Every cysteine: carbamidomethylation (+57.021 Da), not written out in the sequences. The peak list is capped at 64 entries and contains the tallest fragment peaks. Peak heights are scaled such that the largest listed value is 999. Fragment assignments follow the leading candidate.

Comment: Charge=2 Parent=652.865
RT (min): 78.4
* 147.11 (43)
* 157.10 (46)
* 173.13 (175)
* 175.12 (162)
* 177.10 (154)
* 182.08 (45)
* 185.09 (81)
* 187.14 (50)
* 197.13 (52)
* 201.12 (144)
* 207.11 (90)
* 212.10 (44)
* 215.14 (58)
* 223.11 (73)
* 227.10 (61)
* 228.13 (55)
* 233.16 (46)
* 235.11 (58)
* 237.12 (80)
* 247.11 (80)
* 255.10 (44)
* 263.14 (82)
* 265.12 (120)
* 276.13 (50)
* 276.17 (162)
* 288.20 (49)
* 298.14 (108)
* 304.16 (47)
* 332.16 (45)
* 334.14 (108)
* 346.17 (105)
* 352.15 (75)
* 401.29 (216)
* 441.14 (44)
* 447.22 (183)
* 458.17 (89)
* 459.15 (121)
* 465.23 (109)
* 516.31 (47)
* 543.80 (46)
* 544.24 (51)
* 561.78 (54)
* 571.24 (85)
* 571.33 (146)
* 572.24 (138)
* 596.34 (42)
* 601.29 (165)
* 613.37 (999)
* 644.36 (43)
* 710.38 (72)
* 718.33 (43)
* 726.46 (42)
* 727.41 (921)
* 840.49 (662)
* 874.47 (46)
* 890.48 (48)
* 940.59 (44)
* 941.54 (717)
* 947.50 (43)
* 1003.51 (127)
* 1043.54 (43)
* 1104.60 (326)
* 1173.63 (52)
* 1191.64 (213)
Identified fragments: 613.37 is y5 | 727.41 is y6 | 941.54 is y8 | 840.49 is y7 | 1104.60 is y9 | 401.29 is y3 | 1191.64 is y10 | 447.22 is b4-H2O | 173.13 is a2 | 175.12 is y1 | 201.12 is b2 | 265.12 is internal YT | 465.23 is b4 | 334.14 is internal SYT-H2O | 346.17 is b3-H2O | 237.12 is internal YT-CO | 247.11 is internal YT-H2O | 352.15 is internal SYT | 710.38 is y6-NH3 | 215.14 is internal TL | 228.13 is internal LN | 1173.63 is y10-H2O | 197.13 is internal TL-H2O | 187.14 is internal TL-CO | 288.20 is y2 | 516.31 is y4 | 543.80 is y9-H2O++ | 212.10 is internal NP | 596.34 is y5-NH3
Best match: LSYTLNPDLIR
Posterior probability: 99%
Molecular formula: C59H97N15O18
Calculated mass: 1303.7136 Da
Organism: Homo sapiens

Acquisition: The sample was taken from Homo sapiens. Conditions of this sample: strain: NB4; material: cells; medium: RPMI-1640; method: label-free nanoLC-MS/MS, Q Exactive, Top10 HCD. Precursors were fragmented using HCD.